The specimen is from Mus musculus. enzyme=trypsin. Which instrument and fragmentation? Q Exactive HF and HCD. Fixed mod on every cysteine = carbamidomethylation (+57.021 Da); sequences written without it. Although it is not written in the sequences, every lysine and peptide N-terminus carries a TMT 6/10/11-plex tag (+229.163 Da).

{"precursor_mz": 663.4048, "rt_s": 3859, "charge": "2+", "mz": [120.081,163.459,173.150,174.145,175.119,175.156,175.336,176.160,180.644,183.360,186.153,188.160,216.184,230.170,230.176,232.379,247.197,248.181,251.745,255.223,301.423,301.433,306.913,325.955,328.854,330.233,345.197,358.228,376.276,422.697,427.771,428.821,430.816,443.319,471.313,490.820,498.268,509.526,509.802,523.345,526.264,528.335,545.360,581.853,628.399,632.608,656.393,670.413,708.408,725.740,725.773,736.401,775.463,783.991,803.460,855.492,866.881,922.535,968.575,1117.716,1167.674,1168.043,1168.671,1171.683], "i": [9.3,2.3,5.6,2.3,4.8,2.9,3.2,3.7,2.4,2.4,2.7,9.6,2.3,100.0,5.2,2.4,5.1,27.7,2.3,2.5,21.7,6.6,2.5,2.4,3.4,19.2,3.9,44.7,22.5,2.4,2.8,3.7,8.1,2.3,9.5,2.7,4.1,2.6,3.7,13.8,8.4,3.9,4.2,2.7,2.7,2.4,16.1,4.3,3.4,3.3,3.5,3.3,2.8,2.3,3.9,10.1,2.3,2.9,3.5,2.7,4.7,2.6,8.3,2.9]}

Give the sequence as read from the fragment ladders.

The precursor is at m/z 663.4048, its charge is 2+, and its neutral mass is 1324.795 Da.

Reading the y ions from the C-terminus, with water plus a proton (19.018) as the start:
y1 376.276: +357.258 = K(+229.16)
y2 523.345: +147.069 = F
y3 670.413: +147.068 = F
y5 855.492: +185.079 = a gap, perhaps A + N, or G + Q
y6 968.575: +113.083 = L/I
From the end of the y ladder to the whole peptide (MH+): 357.23 = Q with the terminal +229.16

With a proton (1.007) as the starting point, the b ladder from the N-terminus reads:
b1 358.228: +357.221 = Q with the terminal +229.16
b2 471.313: +113.085 = L/I
b3 528.335: +57.022 = G
b4 656.393: +128.058 = Q
b5 803.460: +147.067 = F
From the end of the b ladder to the whole peptide (MH+, less water): 504.33 = a gap, perhaps F + K(+229.16)

The peptide assignment is QIGQFFK, for which the calculated mass is 1324.791 Da. The mass differences alone cannot distinguish L from I.

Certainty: 99%
Annotated peaks:
- 120.08: imm. F
- 230.17: cleaved tag
- 330.23: a1
- 358.23: b1
- 376.28: y1
- 443.32: a2
- 471.31: b2
- 523.35: y2
- 528.34: b3
- 628.40: a4
- 656.39: b4
- 670.41: y3
- 775.46: a5
- 803.46: b5
- 855.49: y5
- 968.58: y6